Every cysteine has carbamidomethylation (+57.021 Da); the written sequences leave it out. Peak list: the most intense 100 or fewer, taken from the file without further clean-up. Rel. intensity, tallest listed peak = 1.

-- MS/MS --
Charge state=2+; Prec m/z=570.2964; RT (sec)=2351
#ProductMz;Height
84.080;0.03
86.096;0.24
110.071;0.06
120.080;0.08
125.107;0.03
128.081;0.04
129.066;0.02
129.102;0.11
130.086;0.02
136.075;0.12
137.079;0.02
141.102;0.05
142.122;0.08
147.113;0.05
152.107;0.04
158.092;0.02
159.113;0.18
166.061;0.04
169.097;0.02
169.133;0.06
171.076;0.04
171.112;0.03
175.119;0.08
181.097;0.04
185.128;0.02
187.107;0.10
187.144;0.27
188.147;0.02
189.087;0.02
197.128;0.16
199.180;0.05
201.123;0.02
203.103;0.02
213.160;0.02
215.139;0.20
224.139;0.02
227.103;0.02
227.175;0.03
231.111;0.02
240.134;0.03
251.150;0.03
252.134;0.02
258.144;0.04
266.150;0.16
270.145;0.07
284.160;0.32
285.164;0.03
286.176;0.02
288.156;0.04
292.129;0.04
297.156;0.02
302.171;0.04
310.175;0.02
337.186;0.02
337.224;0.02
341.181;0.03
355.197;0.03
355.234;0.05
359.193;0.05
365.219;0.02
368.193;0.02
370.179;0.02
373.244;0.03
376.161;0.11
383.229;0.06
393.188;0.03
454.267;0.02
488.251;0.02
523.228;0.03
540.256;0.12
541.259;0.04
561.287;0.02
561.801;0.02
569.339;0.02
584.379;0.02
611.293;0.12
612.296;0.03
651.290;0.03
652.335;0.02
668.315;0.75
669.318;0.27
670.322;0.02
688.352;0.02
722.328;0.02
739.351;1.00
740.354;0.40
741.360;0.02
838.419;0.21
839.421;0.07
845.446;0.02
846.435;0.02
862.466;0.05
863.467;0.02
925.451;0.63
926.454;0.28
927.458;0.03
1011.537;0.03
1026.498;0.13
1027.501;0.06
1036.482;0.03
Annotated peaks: 86.096: Imm-L/I, 120.080: Imm-F, 129.066: AG internal, 158.092: y1-NH3, 159.113: SV-CO internal, 169.097: SV-H2O internal, 171.076: TS-H2O internal, 171.112: VA internal, 175.119: y1, 187.107: SV internal, 187.144: a2, 188.147: a2 M+1, 189.087: TS internal, 197.128: b2-H2O, 215.139: b2, 240.134: SVA-H2O internal, 258.144: SVA internal, 270.145: TSV-H2O internal, 284.160: b3-H2O, 285.164: b3-H2O M+1, 288.156: TSV internal, 302.171: b3, 359.193: TSVA internal, 370.179: y6^2, 376.161: y2-NH3, 383.229: b4-H2O, 393.188: y2, 454.267: b5-H2O, 523.228: y3-NH3, 540.256: y3, 541.259: y3 M+1, 561.287: p-H2O^2, 611.293: y4, 612.296: y4 M+1, 651.290: y5-NH3, 668.315: y5, 669.318: y5 M+1, 670.322: y5 M+2, 722.328: y6-NH3, 739.351: y6, 740.354: y6 M+1, 741.360: y6 M+2, 838.419: y7, 839.421: y7 M+1, 925.451: y8, 926.454: y8 M+1, 927.458: y8 M+2, 1026.498: y9, 1027.501: y9 M+1
Candidate: LTSVAGAFW[Dioxidation]R, 0.90
Chemical formula: C52H78N14O15 | Mass error: +1.0 ppm | Explained intensity: 79% | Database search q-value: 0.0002 | Protein: Threonine--tRNA ligase (thrS, A0A0S3UHV0) | Protein positions: 199-208

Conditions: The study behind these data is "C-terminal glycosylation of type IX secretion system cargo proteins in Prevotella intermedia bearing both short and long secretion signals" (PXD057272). Sampled organism(s): Prevotella intermedia ATCC 25611 = DSM 20706. Proteolysis was carried out with trypsin. Mass spectrometer: Orbitrap Fusion Lumos.